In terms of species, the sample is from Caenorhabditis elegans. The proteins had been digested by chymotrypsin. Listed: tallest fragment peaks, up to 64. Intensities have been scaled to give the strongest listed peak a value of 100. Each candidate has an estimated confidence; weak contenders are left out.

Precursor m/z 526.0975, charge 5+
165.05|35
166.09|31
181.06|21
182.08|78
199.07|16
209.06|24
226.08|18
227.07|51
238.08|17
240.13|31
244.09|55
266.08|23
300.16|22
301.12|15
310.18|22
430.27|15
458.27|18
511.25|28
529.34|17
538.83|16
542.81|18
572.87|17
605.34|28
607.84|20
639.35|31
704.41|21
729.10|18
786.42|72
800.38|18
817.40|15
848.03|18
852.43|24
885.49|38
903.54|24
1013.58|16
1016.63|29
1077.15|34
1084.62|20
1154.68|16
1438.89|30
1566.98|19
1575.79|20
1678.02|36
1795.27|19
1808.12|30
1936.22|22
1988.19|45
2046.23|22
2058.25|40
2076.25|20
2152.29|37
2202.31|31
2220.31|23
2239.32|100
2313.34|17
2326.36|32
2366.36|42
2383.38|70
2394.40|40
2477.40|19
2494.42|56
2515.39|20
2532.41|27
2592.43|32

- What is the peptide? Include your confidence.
  DQGSSSEKIQKLKIAKVFKNSKY (0.99)

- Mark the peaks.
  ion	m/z
y_1	182.08
b_2-18	226.08
b_2-17	227.07
b_2	244.09
b_3	301.12
y_2	310.18
y_4	511.25
y_9^2	542.81
y_5	639.35
y_6	786.42
y_14^2	848.03
y_7	885.49
y_8	1013.58
y_9	1084.62
y_20-18^2	1154.68
y_12	1438.89
y_13	1566.98
y_14-17	1678.02
y_15	1808.12
y_16	1936.22
y_18	2152.29
y_19	2239.32
y_20	2326.36
y_21-17	2366.36
y_21	2383.38
y_22-17	2494.42

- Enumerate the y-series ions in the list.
  y1, y2, y4, y5, y6, y7, y8, y9, y12, y13, y14, y15, y16, y18, y19, y20 and y21.

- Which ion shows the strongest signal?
  m/z 2239.32 corresponds to y_19, i.e. the last 19 residues (SSEKIQKLKIAKVFKNSKY), charge 1+.

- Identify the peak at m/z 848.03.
  The ion y_14^2 gives the peak at m/z 848.03; it corresponds to the last 14 residues (QKLKIAKVFKNSKY), charge 2+.

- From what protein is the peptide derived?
  Chymotrypsinogen A (P00766, Bos taurus), residues 72 to 94.